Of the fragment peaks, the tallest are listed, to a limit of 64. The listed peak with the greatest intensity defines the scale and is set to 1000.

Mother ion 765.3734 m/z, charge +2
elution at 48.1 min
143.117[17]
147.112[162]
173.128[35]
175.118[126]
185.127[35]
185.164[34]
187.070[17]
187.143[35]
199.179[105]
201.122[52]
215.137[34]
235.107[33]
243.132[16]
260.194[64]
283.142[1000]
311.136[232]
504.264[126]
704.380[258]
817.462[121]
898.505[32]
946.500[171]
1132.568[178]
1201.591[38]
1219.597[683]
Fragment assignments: y1 (147.11) | y2 (260.19) | y4 (504.26) | y6 (704.38) | y7 (817.46) | y8 (946.50) | y10 (1132.57) | y11 (1219.60) | b2 (311.14) | y11-H2O (1201.59) | a2 (283.14) | internal TV-CO (173.13) | internal GE (187.07) | internal LT-CO (187.14) | internal TV (201.12) | internal LT (215.14) | internal FS (235.11) | internal EL (243.13)
Suggested sequence: YFSGEELTVDEIK [high]
Chemical formula: C69H104N14O25
Share of listed intensity explained: 90%
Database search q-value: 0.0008
Measured neutral mass: 1528.732 Da
Order not fixed by the main ion series: Y1-F2, G4-E5, T8-V9, D10-E11

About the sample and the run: Sample conditions: organism: Homo sapiens; material: dental calculus (ancient). Protease: trypsin. Analysis was carried out on Q Exactive HF.